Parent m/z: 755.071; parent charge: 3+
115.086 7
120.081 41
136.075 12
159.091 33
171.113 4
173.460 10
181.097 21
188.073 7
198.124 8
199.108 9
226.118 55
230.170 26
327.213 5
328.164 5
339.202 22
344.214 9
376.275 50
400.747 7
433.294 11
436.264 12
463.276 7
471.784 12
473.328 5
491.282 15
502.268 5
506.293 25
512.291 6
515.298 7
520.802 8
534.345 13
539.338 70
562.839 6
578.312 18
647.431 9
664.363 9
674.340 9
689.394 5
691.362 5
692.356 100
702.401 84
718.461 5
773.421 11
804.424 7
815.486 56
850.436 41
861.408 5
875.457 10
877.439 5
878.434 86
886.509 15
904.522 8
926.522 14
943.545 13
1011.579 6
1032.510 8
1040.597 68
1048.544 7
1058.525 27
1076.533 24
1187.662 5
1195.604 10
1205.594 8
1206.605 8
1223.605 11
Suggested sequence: [TMT6plex]-NFSNWPTFPQLYYK[TMT6plex] [almost certain]
Matched intensity: 81%; Bonds covered: 12 of 13; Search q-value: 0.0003; Measured neutral mass: 2262.191 Da; Order not shown by the fragments: P6-T7
Labelled peaks:
115.086 7 unknown
120.081 41 Imm-F
136.075 12 Imm-Y
159.091 33 Imm-W
171.113 4 internal PT-CO
173.460 10 unknown
181.097 21 internal PT-H2O
188.073 7 unknown
198.124 8 internal PQ-CO
199.108 9 internal PT
226.118 55 internal PQ
230.170 26 cleaved tag
327.213 5 unknown
328.164 5 unknown
339.202 22 internal PQL
344.214 9 b1
376.275 50 y1
400.747 7 unknown
433.294 11 unknown
436.264 12 unknown
463.276 7 unknown
471.784 12 unknown
473.328 5 unknown
491.282 15 b2
502.268 5 internal PQLY
506.293 25 unknown
512.291 6 y6-NH3^2+
515.298 7 unknown
520.802 8 y6^2+
534.345 13 unknown
539.338 70 y2
562.839 6 unknown
578.312 18 b3
647.431 9 unknown
664.363 9 a4
674.340 9 b4-H2O
689.394 5 unknown
691.362 5 unknown
692.356 100 b4
702.401 84 y3
718.461 5 unknown
773.421 11 unknown
804.424 7 unknown
815.486 56 y4
850.436 41 a5
861.408 5 b5-NH3
875.457 10 unknown
877.439 5 unknown
878.434 86 b5
886.509 15 unknown
904.522 8 unknown
926.522 14 y5-NH3
943.545 13 y5
1011.579 6 unknown
1032.510 8 unknown
1040.597 68 y6
1048.544 7 a7
1058.525 27 b7-H2O
1076.533 24 b7
1187.662 5 y7
1195.604 10 a8
1205.594 8 b8-H2O
1206.605 8 b8-H2O M+1
1223.605 11 b8

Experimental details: Sampled organism(s): Arabidopsis thaliana. Conditions of this sample: material: seedling. The enzyme used for digestion was trypsin. The spectra come from Q Exactive, and fragmentation was by HCD.